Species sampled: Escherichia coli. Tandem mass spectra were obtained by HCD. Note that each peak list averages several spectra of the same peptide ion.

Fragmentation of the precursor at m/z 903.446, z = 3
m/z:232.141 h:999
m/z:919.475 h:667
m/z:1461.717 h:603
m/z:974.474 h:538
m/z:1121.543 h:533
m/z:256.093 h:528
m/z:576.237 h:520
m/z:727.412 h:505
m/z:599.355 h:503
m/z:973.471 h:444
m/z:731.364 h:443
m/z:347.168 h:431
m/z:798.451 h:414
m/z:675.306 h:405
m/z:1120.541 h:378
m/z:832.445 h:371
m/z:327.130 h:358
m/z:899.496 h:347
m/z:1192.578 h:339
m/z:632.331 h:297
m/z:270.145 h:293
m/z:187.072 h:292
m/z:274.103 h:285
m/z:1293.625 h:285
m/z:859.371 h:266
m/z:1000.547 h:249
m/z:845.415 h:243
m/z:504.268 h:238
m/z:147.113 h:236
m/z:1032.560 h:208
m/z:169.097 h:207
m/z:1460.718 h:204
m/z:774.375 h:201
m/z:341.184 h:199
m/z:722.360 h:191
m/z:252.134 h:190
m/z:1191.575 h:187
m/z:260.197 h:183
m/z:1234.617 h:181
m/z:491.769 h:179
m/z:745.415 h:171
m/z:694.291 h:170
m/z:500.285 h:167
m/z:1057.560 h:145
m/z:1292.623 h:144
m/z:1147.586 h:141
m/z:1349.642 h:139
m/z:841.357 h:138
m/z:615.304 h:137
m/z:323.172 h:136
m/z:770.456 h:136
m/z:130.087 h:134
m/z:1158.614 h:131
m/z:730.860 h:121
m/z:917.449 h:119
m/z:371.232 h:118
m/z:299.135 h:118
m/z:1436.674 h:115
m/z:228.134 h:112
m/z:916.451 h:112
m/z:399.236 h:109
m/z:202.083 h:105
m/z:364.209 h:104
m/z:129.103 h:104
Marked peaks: 147.11: y1, 260.20: y2, 504.27: y4, 632.33: y5, 745.42: y6, 832.45: y7, 919.48: y8, 1032.56: y9, 1147.59: y10, 1234.62: y11, 1349.64: y12, 1436.67: y13, 399.24: b3, 500.29: b4, 599.36: b5, 727.41: b6, 364.21: b6++, 798.45: b7, 899.50: b8, 1000.55: b9, 1057.56: b10, 1158.61: b11, 129.10: y1-H2O, 130.09: y1-NH3, 371.23: y3-H2O, 615.30: y5-NH3, 491.77: b9-H2O++, 770.46: a7, 202.08: NS internal, 228.13: VQ internal
Leading candidate: RELTVQATTGTNSDSDLSSIQDEIK
Chance of being right: 0.99
PTMs: none; Explained intensity: 38%; Bonds covered: 21 of 24; Order not shown by the fragments: R1-L3, D22-E23